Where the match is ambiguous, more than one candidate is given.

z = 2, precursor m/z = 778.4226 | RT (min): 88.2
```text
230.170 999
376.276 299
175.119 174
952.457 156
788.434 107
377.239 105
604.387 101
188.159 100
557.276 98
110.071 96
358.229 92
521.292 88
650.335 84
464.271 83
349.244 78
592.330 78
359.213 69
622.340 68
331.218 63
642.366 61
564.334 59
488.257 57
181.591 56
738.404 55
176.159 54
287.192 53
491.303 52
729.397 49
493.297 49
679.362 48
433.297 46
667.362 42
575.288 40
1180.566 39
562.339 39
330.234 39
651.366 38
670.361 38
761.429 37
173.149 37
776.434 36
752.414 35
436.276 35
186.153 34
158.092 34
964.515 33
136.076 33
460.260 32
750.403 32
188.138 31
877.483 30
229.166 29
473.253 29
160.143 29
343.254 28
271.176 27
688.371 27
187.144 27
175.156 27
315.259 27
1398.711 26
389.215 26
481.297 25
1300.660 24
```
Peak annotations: 376.28: y1 +K[TMT6plex], 491.30: y2 +D, 604.39: y3 +I, 776.43: y5 +GD, 877.48: y6 +T, 964.52: y7 +S, 377.24: b1 +[TMT6plex]-F, 464.27: b2 +S, 592.33: b3 +Q, 679.36: b4 +S, 952.46: b7 +TGD, 1180.57: b9 +ID, 349.24: a1, 436.28: a2, 564.33: a3, 651.37: a4, 230.17: whole tag
Top candidate: [TMT6plex]-FSQSTGDIDK[TMT6plex] (99%)
Calculated monoisotopic mass: 1554.8295 Da
Intensity explained: 49%
Bond coverage: 8 of 9
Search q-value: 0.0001
Neutral mass: 1554.831 Da
Residues the ladder does not order: G6-D7

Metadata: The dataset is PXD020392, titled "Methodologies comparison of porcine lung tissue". Origin (species): Sus scrofa domesticus. Conditions of this sample: material: lung tissue; tmt mix: control and hydrogen sulfide inhalation lung samples; fraction: fraction 4. Digest: trypsin. Fragmentation was carried out by HCD, with Orbitrap Fusion Lumos as the instrument.